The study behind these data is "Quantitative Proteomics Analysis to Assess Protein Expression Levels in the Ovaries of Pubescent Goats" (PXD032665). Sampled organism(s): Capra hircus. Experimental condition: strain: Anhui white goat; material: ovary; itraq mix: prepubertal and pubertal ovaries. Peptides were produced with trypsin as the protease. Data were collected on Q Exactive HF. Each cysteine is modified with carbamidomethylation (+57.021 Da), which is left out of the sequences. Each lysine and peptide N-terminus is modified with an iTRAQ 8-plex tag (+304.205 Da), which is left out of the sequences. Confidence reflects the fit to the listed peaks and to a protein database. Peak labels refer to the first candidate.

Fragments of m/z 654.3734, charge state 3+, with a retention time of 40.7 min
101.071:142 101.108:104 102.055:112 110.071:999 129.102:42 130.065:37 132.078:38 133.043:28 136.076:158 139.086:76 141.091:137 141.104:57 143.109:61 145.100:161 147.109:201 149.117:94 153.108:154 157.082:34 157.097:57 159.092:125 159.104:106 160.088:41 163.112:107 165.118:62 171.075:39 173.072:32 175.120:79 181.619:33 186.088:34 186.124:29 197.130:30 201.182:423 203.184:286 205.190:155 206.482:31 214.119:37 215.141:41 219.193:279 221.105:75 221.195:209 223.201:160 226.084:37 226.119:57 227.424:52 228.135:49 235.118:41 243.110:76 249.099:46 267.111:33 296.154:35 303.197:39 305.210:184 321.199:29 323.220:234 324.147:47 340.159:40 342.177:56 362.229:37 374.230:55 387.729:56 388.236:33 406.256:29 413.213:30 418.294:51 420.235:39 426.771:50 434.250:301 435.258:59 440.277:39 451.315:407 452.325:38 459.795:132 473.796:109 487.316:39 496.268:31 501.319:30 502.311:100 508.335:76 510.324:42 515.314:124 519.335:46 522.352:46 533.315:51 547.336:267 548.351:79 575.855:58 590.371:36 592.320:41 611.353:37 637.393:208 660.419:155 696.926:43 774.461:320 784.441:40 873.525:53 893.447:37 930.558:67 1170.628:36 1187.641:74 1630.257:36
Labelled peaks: 451.315 -> y1, 637.393 -> y2, 387.729 -> y3++, 434.250 -> b1, 547.336 -> b2, 660.419 -> b3, 774.461 -> b4, 873.525 -> b5, 930.558 -> b6, 1187.641 -> b8, 1170.628 -> b8-NH3, 406.256 -> a1, 101.071 -> immonium Q, 102.055 -> immonium E, 110.071 -> immonium H, 159.092 -> immonium W, 305.210 -> tag ion
Best candidate: ELLNVGQEHWK (0.99)
Mods: only the fixed ones
Chemical formula: C75[13C]14H141N23[15N]2O24
Intensity explained: 36%
Cleavages seen: 9 of 10
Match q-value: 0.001
Neutral mass: 1960.098 Da
Order not fixed by the main ion series: Q7-E8